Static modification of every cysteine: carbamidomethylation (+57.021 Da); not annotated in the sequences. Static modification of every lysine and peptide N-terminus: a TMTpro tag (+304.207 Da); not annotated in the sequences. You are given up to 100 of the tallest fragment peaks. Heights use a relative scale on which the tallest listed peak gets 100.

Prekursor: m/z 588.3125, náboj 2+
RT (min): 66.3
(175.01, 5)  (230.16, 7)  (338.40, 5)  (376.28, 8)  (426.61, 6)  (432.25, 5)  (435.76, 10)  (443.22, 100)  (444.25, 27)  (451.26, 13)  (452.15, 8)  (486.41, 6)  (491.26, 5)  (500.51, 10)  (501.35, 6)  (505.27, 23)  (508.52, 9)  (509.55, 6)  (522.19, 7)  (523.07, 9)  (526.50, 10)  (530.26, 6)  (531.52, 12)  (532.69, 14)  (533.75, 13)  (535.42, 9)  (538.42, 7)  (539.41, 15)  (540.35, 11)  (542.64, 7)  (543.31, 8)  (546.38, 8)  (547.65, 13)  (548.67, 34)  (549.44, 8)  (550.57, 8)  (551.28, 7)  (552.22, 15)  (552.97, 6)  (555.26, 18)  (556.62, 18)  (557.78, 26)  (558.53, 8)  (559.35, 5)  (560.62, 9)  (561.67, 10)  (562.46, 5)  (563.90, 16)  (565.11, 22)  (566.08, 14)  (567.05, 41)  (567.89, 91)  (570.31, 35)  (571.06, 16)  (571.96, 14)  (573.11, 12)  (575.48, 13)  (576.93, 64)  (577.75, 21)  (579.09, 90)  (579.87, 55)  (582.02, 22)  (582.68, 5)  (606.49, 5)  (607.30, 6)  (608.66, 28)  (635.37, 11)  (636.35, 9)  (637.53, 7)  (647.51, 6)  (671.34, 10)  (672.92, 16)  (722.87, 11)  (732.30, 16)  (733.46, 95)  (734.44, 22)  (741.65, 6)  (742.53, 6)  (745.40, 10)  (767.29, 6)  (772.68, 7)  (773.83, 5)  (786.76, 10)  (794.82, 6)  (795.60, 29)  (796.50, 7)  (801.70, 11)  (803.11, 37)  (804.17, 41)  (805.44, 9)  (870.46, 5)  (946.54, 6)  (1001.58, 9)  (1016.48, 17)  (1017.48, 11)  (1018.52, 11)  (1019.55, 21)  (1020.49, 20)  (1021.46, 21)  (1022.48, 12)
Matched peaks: 175.01: y1+, 443.22: y3+, 671.34: y5+, 376.28: b1+, 505.27: b2+, 733.46: b4+, 870.46: b5+, 1001.58: b6+, 579.09: prec-H2O++, 444.25: y3+ M+1, 734.44: b4+ M+1
Sequence: AELDHMR
Match probability: 0.95
Chemical formula: C43[13C]7H83N13[15N]2O15S; Monoisotopic mass: 1174.6089 Da; Explained intensity: 23%; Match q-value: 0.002; Species: Homo sapiens; Stretches of unproven order: L3-D4

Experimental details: The sample is from Homo sapiens. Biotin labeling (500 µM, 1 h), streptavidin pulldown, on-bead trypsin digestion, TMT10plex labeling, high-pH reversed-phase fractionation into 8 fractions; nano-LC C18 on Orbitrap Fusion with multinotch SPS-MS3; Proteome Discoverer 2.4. The sample: strain: HEK293A; material: cells; extract: streptavidin pulldown of biotinylated proteins; multiplexed conditions: Galphaq(Q209L)-TurboID, Galphaq(wild type)-TurboID, TurboID-CaaX control. For digestion, trypsin was used. These are CID spectra acquired on Orbitrap Fusion. Fragment tolerance: 0.5 m/z.